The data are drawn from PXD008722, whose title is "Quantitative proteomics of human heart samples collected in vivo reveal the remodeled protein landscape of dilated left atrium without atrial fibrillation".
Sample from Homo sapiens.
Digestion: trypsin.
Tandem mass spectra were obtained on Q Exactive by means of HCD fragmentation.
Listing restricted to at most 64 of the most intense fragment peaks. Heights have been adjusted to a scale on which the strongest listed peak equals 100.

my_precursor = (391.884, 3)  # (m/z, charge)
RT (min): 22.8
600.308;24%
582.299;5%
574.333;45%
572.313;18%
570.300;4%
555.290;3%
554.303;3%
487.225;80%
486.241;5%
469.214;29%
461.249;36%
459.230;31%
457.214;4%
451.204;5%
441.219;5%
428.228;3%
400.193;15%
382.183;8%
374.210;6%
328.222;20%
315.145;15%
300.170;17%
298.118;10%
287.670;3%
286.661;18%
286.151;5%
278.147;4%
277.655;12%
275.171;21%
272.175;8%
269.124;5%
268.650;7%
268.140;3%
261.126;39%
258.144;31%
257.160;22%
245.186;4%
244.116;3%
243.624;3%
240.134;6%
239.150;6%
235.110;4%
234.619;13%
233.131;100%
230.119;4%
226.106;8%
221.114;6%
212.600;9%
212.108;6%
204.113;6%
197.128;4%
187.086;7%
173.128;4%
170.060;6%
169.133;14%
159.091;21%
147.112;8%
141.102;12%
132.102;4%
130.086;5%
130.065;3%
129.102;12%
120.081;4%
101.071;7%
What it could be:
1) ERNSILWQK (0.99)
Chemical formula: C52H84N16O15 | Theoretical neutral mass: 1172.6302 Da | Bond coverage: 7 of 8 | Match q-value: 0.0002 | Protein match: Titin (TTN, Q8WZ42) | Residues: 28724-28732 | Taxon: Homo sapiens | Order not shown by the fragments: E1-R2
Assigned peaks:
487.225  b4
574.333  y4
461.249  y3
258.144  y2-NH3
459.230  a4
469.214  b4-H2O
600.308  b5
257.160  y2-H2O
159.091  immonium W
275.171  y2
572.313  a5
300.170  int LW
315.145  int WQ
400.193  b3
129.102  y1-H2O
272.175  int LW-CO
147.112  y1
382.183  b3-H2O
101.071  immonium Q
582.299  b5-H2O
286.151  b2
269.124  b2-NH3
130.086  y1-NH3
235.110  b4-H2O++
428.228  int LWQ
244.116  b4++
287.670  y4++
268.140  b2-H2O